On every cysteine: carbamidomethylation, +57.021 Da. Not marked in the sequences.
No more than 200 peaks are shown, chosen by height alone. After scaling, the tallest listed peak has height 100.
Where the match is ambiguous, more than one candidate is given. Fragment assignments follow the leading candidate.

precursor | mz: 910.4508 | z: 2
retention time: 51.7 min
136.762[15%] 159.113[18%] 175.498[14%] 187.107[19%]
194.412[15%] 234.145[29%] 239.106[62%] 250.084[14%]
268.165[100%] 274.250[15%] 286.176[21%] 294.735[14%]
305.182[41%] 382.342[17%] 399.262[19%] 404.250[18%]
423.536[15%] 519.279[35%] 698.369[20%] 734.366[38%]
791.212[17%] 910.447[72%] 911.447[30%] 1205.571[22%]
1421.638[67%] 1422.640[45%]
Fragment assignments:
159.113 → a2
187.107 → b2
234.145 → y2
268.165 → b3-H2O
286.176 → b3
305.182 → y3
399.262 → b4
404.250 → y4
519.279 → y5
734.366 → y7
910.447 → parent++
1205.571 → y11
1421.638 → y13
1422.640 → y13 13C
Interpretation: VSVLSENDELSQDVASK 99%
Mods: none
Elemental formula: C75H126N20O32
Calculated monoisotopic mass: 1818.8847 Da
Precursor error: +1.3 ppm
Explained intensity: 69%
Bonds covered: 9 of 16
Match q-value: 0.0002
From protein: Proteasome adapter and scaffold protein ECM29 (ECPAS, Q5VYK3)
Residues: 991-1007
Species: Homo sapiens
Observed mass: 1818.887 Da
Peptide ends: one end was not made by the enzyme
Order not shown by the fragments: V1-S2, S5-E6, N7-L10, S11-Q12, S16-K17

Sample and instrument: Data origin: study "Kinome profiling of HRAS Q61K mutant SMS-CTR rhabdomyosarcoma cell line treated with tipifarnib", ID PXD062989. Taxonomy: Homo sapiens. Proteins were subjected to digestion with trypsin. The peptide ions were fragmented by HCD; the mass spectrometer was Q Exactive HF.